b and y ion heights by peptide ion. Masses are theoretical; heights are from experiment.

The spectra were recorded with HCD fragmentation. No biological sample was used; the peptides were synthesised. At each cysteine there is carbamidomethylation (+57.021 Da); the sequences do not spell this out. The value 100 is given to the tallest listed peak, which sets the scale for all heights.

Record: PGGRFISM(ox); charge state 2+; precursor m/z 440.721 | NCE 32
m/z 155.08 intensiteit 10 = b2
m/z 166.05 intensiteit 73 = y1
m/z 212.10 intensiteit 3 = b3
m/z 253.09 intensiteit 42 = y2
m/z 258.14 intensiteit 6 = b5²⁺
m/z 314.68 intensiteit 13 = b6²⁺
m/z 358.20 intensiteit 10 = b7²⁺
m/z 368.20 intensiteit 17 = b4
m/z 515.27 intensiteit 29 = b5
m/z 628.36 intensiteit 43 = b6
m/z 715.39 intensiteit 17 = b7
m/z 726.36 intensiteit 16 = y6
m/z 783.38 intensiteit 100 = y7

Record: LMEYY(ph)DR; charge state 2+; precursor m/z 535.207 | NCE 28
m/z 175.12 intensiteit 19 = y1
m/z 245.13 intensiteit 43 = b2
m/z 290.15 intensiteit 5 = y2
m/z 348.62 intensiteit 1 = y4²⁺
m/z 374.17 intensiteit 7 = b3
m/z 413.14 intensiteit 3 = y5²⁺
m/z 478.66 intensiteit 16 = y6²⁺
m/z 533.18 intensiteit 30 = y3
m/z 696.24 intensiteit 99 = y4
m/z 825.28 intensiteit 100 = y5
m/z 956.32 intensiteit 73 = y6

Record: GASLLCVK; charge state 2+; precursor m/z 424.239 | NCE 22
m/z 129.07 intensiteit 24 = b2
m/z 147.11 intensiteit 6 = y1
m/z 216.10 intensiteit 15 = b3
m/z 246.18 intensiteit 4 = y2
m/z 316.69 intensiteit 3 = y5²⁺
m/z 329.18 intensiteit 5 = b4
m/z 360.21 intensiteit 24 = y6²⁺
m/z 395.73 intensiteit 2 = y7²⁺
m/z 406.21 intensiteit 24 = y3
m/z 442.27 intensiteit 2 = b5
m/z 519.30 intensiteit 100 = y4
m/z 632.38 intensiteit 30 = y5
m/z 719.41 intensiteit 96 = y6

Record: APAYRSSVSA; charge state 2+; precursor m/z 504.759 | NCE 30
m/z 169.10 intensiteit 28 = b2
m/z 177.09 intensiteit 72 = y2
m/z 240.13 intensiteit 7 = b3
m/z 416.72 intensiteit 7 = b8²⁺
m/z 460.24 intensiteit 19 = b9²⁺
m/z 469.24 intensiteit 100 = y9²⁺
m/z 559.30 intensiteit 3 = b5
m/z 606.32 intensiteit 8 = y6
m/z 733.36 intensiteit 17 = b7
m/z 769.38 intensiteit 25 = y7
m/z 832.43 intensiteit 40 = b8
m/z 840.42 intensiteit 73 = y8
m/z 919.46 intensiteit 8 = b9
m/z 937.47 intensiteit 15 = y9

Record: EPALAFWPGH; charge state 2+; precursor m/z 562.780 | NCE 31
m/z 156.08 intensiteit 18 = y1
m/z 213.10 intensiteit 7 = y2
m/z 227.10 intensiteit 2 = b2
m/z 298.14 intensiteit 2 = b3
m/z 310.15 intensiteit 100 = y3
m/z 322.15 intensiteit 1 = y5²⁺
m/z 411.22 intensiteit 2 = b4
m/z 482.26 intensiteit 1 = b5
m/z 496.23 intensiteit 21 = y4
m/z 498.26 intensiteit 3 = y9²⁺
m/z 643.30 intensiteit 12 = y5
m/z 714.34 intensiteit 18 = y6
m/z 827.42 intensiteit 3 = y7
m/z 898.46 intensiteit 3 = y8

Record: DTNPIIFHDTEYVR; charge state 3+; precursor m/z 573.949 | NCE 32
m/z 175.12 intensiteit 17 = y1
m/z 217.08 intensiteit 27 = b2
m/z 274.19 intensiteit 9 = y2
m/z 331.12 intensiteit 4 = b3
m/z 437.25 intensiteit 8 = y3
m/z 460.22 intensiteit 52 = y7²⁺
m/z 533.75 intensiteit 51 = y8²⁺
m/z 566.29 intensiteit 7 = y4
m/z 590.29 intensiteit 47 = y9²⁺
m/z 646.84 intensiteit 24 = y10²⁺
m/z 667.34 intensiteit 35 = y5
m/z 695.36 intensiteit 100 = y11²⁺
m/z 752.38 intensiteit 16 = y12²⁺
m/z 782.37 intensiteit 53 = y6
m/z 919.43 intensiteit 62 = y7
m/z 1066.50 intensiteit 78 = y8
m/z 1179.58 intensiteit 49 = y9

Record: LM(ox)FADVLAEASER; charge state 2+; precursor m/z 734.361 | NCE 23
m/z 175.12 intensiteit 4 = y1
m/z 261.13 intensiteit 100 = b2
m/z 304.16 intensiteit 4 = y2
m/z 391.19 intensiteit 14 = y3
m/z 408.20 intensiteit 27 = b3
m/z 462.23 intensiteit 18 = y4
m/z 479.23 intensiteit 18 = b4
m/z 591.27 intensiteit 20 = y5
m/z 594.26 intensiteit 14 = b5
m/z 604.30 intensiteit 3 = y11²⁺
m/z 662.31 intensiteit 40 = y6
m/z 677.82 intensiteit 14 = y12²⁺
m/z 693.33 intensiteit 20 = b6
m/z 775.39 intensiteit 39 = y7
m/z 806.41 intensiteit 10 = b7
m/z 874.46 intensiteit 11 = y8
m/z 877.45 intensiteit 5 = b8
m/z 989.49 intensiteit 20 = y9
m/z 1006.49 intensiteit 3 = b9
m/z 1060.53 intensiteit 15 = y10
m/z 1077.53 intensiteit 2 = b10
m/z 1207.60 intensiteit 47 = y11